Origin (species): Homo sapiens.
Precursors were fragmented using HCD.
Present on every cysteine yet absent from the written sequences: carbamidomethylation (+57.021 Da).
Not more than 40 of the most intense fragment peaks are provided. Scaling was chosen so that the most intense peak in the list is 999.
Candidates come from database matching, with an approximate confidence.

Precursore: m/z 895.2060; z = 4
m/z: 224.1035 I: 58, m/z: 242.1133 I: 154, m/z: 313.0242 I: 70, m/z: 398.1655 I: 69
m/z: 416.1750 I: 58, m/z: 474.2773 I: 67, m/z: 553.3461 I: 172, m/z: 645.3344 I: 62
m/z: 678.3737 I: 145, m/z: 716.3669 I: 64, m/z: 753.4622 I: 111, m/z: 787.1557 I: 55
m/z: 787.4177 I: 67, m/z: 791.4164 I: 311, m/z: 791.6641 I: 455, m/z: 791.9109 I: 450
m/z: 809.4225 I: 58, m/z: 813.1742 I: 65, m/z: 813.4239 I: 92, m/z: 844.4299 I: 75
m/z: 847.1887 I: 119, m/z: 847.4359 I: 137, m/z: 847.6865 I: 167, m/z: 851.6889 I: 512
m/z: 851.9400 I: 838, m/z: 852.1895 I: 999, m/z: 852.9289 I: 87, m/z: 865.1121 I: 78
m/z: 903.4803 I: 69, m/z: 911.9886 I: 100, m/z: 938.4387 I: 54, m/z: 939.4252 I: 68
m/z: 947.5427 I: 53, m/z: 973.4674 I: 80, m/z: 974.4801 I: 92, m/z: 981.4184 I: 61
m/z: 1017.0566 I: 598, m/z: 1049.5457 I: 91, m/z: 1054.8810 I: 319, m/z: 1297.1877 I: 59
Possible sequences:
1. SSPGSPGSQSLSSGETVPIPRPGPAQGDGHSLPPIAR (60%)
Precursor neutral mass: 3576.795 Da
Peak annotations: 224.1035 = internal SPG-H2O, 242.1133 = internal SPG, 398.1655 = b5-H2O+, 416.1750 = b5+, 474.2773 = y9++, 553.3461 = y5+, 678.3737 = y20+++, 753.4622 = y7+, 851.6889 = y35++++, 851.9400 = y35++++ M+1, 852.1895 = y35++++ M+2, 903.4803 = y18-NH3++, 911.9886 = y18++, 947.5427 = y9+, 1017.0566 = y20++, 1054.8810 = y32+++, 1297.1877 = y26++